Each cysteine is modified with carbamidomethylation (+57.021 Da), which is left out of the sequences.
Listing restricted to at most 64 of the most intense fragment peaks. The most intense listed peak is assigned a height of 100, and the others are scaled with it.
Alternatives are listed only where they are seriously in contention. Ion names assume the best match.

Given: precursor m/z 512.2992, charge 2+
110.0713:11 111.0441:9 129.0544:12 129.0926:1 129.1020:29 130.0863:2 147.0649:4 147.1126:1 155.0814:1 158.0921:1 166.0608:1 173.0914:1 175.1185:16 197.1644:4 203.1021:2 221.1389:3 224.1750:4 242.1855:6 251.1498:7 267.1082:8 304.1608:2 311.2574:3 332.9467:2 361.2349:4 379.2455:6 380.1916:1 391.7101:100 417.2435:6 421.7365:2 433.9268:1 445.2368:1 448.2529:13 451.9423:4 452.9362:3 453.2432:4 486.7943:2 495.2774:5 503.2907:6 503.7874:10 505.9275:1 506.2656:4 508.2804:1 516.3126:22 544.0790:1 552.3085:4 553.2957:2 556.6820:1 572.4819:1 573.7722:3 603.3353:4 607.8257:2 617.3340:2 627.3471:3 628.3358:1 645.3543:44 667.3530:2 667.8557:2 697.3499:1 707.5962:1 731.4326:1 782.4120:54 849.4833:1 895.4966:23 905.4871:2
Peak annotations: y1 (175.1185); y2 (304.1608); y3 (417.2435); y4 (516.3126); y5 (645.3543); y6 (782.4120); y6++ (391.7101); y7 (895.4966); y7++ (448.2529); b2 (242.1855); b3 (379.2455); b7 (849.4833); y1-NH3 (158.0921); y5-H2O (627.3471); b2-H2O (224.1750); b3-H2O (361.2349); parent-H2O++ (503.2907); parent-NH3++ (503.7874); LH internal (251.1498); HE internal (267.1082); LHE internal (380.1916); imm. H (110.0713)
Proposed peptides:
1) KLHEVLER, probability 0.99
Modifications: none | Molecular formula: C45H78N14O13 | Calculated mass: 1022.5873 Da | Error: -3.3 ppm | Matched intensity: 72% | Bond coverage: 7 of 7 | Source protein: Signal-transducing adaptor protein 1 (STAP1, Q9ULZ2)

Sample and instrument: Species sampled: Homo sapiens. How were the ions fragmented? By HCD.